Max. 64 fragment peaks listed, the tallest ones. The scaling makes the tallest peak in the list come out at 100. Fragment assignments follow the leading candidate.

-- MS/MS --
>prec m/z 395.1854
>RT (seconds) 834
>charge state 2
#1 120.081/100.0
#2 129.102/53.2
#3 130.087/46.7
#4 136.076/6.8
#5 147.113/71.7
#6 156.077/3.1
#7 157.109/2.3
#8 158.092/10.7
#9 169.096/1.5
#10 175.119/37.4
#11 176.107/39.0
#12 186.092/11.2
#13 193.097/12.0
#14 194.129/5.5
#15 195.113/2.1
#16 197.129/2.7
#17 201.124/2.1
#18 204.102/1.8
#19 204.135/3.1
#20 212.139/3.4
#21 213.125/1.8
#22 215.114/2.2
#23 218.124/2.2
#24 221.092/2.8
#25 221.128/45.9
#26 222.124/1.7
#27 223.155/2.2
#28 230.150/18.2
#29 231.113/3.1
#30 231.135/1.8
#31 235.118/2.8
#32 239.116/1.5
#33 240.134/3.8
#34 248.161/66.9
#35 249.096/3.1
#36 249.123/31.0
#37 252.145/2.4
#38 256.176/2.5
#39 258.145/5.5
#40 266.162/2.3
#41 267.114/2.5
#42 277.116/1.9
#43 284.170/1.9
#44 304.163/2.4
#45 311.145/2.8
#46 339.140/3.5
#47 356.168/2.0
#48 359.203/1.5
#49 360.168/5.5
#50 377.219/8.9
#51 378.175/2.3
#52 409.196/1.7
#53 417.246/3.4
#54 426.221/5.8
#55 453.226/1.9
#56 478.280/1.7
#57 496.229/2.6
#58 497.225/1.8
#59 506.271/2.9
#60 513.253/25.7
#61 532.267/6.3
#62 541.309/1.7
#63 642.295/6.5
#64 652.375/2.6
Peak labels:
120.081 F immonium
157.109 y1-H2O
158.092 y1-NH3
175.119 y1
249.123 a2
277.116 b2
339.140 internal SGGH
409.196 y4-NH3
426.221 y4
496.229 y5-NH3
513.253 y5
642.295 y6
Top candidate: FESGGHR - 90%
Modified residues: none
Theoretical neutral mass: 788.3566 Da
Intensity explained: 32%
Cleavages seen: 4 of 6
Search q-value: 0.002
Source protein: Peptide chain release factor 1 (prfA, B4EVR7)
Organism: Proteus mirabilis
Observed mass: 788.356 Da

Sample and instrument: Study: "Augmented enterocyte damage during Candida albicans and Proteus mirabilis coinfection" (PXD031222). Species in the dataset: Candida albicans and Proteus mirabilis HI4320. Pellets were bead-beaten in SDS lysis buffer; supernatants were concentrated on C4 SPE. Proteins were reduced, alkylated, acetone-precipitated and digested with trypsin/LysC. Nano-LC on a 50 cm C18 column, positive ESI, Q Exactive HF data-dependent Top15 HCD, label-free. Sample details: strain: HI4320; medium: KBM cell culture medium; treatment: none (unconditioned medium); time: 5 h. Protease: trypsin. Instrument used: Q Exactive HF.